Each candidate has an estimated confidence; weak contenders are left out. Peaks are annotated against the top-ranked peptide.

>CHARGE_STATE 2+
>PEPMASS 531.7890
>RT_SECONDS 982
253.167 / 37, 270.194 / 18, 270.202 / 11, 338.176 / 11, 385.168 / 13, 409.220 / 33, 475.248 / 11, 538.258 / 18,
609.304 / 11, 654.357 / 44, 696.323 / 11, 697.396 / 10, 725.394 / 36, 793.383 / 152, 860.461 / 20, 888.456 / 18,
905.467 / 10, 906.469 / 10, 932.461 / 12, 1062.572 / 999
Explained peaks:
b2-NH3: 253.167
b2: 270.194
y2: 338.176
y3: 409.220
y8(2+): 475.248
y4: 538.258
y5: 609.304
b6: 654.357
y6: 696.323
a7: 697.396
b7: 725.394
y7: 793.383
a8: 860.461
b8: 888.456
y8-NH3: 932.461
parent: 1062.572
Candidate: LRPSAEAYR
Reliability: 99%
Competing matches: none
Calculated mass: 1061.5618 Da
Error: +1.6 ppm
Share of listed intensity explained: 97%
Bonds covered: 8 of 8
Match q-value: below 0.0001
Organism: Caulobacter vibrioides
Precursor neutral mass: 1061.563 Da

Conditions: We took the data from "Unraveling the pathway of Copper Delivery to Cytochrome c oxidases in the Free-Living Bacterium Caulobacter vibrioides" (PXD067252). Taxonomy: Caulobacter vibrioides NA1000. Conditions of this sample: strain: NA1000; material: whole cells. Digestion enzyme: trypsin. The instrument in this experiment was timsTOF Pro.